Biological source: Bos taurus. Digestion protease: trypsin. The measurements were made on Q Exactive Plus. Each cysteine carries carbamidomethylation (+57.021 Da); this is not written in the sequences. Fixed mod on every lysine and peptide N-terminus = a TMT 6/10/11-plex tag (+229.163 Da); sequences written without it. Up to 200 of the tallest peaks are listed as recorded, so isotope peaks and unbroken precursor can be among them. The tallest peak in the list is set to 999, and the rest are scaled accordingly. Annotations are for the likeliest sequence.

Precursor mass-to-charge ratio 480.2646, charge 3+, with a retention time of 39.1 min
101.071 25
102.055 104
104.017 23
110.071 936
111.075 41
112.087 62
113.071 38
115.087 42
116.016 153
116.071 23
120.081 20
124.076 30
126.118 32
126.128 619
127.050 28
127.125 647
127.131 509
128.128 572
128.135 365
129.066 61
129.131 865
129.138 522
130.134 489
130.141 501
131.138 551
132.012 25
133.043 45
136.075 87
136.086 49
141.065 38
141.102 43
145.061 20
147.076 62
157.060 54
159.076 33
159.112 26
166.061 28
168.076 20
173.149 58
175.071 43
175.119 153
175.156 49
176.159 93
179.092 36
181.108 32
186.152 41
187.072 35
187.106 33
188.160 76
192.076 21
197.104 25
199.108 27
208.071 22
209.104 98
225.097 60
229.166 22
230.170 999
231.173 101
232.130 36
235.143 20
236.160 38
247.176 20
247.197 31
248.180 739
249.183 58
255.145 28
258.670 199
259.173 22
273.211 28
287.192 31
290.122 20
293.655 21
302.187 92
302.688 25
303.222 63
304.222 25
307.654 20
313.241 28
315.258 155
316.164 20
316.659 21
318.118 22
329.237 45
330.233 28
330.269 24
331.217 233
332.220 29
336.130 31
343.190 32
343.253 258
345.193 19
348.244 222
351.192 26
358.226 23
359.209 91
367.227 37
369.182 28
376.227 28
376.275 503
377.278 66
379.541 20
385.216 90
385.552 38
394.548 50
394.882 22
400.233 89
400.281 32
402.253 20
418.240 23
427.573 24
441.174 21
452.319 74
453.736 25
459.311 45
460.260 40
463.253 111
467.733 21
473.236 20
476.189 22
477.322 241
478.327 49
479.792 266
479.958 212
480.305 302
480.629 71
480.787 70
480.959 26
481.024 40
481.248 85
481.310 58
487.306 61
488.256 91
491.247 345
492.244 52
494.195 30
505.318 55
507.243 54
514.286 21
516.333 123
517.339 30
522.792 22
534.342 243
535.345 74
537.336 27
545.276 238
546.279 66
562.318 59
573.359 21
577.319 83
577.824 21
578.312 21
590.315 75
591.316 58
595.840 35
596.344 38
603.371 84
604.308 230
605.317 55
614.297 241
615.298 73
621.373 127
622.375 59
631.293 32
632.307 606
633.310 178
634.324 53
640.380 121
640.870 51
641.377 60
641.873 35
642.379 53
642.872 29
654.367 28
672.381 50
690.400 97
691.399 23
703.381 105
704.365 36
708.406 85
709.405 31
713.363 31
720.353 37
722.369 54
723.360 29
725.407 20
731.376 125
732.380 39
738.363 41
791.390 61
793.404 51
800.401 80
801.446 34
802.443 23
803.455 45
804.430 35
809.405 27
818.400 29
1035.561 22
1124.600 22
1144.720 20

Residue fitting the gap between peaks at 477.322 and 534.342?
Gap of 57.020 observed, consistent with residue mass 57.021 for glycine (G).

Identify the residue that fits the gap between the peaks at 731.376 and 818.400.
Taking the difference yields 87.024, in agreement with serine (S), residue mass 87.032.

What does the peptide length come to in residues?
The peptide has 10 residues.

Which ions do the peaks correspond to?
whole tag (230.170), reporter (129.131), reporter (127.125), reporter (126.128), b4 (632.307), reporter (128.128), reporter (131.138), reporter (129.138), reporter (127.131), y1 (376.275), reporter (130.141), reporter (130.134), reporter (128.135), y3 (534.342), b4-H2O (614.297), y2 (477.322), b3 (545.276), a1 (331.217), a4 (604.308), y3-H2O(2+) (258.670), b4 isotope (633.310), y4 (621.373), b5 (731.376), y3-H2O (516.333), a5 (703.381), imm(E) (102.055), whole tag isotope (231.173), y5-H2O (690.400), y4-H2O(2+) (302.187), b1 (359.209), b2 (488.256), y5 (708.406), y4-H2O (603.371), b6-H2O (800.401), y3 isotope (535.345), b4-H2O isotope (615.298), y1 isotope (377.278), b3 isotope (546.279), y4 isotope (622.375), a4 isotope (605.317), y2 isotope (478.327), y2-H2O (459.311), a2 (460.260), b5 isotope (732.380), reporter (126.118), b5-H2O (713.363), y5 isotope (709.405), y3-H2O isotope (517.339), b6 (818.400), a1 isotope (332.220), y4-H2O(2+) isotope (302.688), y5-H2O isotope (691.399), y3-H2O(2+) isotope (259.173)

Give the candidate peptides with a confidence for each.
EEGSVSSGTK
Assignment confidence: high

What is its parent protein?
Fibrinogen alpha chain (FGA, P02672), residues 410 to 419.

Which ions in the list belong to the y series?
y1, y2, y3, y4 and y5.

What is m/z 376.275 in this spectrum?
At m/z 376.275: y1, corresponding to the last residue (K), charge 1+.

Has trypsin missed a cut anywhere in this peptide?
No missed sites.